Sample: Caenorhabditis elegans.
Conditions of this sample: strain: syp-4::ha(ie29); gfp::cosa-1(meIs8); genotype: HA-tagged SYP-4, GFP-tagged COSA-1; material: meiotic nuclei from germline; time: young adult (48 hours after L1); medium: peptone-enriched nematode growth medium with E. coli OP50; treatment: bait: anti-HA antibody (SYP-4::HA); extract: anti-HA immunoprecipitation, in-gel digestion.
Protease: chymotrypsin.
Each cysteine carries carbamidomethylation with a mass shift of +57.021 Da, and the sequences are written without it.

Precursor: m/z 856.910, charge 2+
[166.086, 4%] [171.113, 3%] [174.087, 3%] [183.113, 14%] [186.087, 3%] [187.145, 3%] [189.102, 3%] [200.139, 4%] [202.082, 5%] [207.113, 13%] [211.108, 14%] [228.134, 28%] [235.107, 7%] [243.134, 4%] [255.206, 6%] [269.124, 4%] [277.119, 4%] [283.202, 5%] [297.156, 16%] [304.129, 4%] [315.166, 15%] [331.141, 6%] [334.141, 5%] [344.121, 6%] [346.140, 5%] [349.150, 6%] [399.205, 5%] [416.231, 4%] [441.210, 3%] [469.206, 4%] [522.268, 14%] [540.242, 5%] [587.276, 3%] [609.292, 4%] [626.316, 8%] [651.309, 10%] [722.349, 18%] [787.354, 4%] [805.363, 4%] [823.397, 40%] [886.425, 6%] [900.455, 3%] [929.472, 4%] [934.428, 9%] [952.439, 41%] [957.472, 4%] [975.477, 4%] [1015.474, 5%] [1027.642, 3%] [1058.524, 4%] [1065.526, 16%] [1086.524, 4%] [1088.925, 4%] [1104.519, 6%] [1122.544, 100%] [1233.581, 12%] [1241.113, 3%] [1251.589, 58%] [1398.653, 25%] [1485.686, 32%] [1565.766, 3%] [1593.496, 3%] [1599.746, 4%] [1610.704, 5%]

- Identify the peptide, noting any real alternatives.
  LNSFEGLETAEREAF
Certainty: 0.99
Could also be: none in contention

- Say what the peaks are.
  y1 166.086
internal GL 171.113
internal NS-CO 174.087
a2 200.139
internal NS 202.082
internal SF-CO 207.113
b2-NH3 211.108
b2 228.134
internal SF 235.107
internal LE 243.134
internal FE 277.119
b3-H2O 297.156
b3 315.166
internal NSF-H2O 331.141
internal FEG 334.141
internal NSF 349.150
y4 522.268
y5 651.309
y6 722.349
y7 823.397
y8-H2O 934.428
y8 952.439
y9 1065.526
y10 1122.544
y11-H2O 1233.581
y11 1251.589
y12 1398.653
y13 1485.686

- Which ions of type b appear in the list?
  b2 and b3.

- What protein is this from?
  Coiled-coil domain-containing protein 51 (CELE_ZC477.3, H2KZ70), residues 118 to 132.

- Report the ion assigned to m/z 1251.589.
  The identity of the m/z 1251.589 peak is y11: the last 11 residues (EGLETAEREAF), charge 1+.

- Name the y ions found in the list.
  y1, y4, y5, y6, y7, y8, y9, y10, y11, y12 and y13.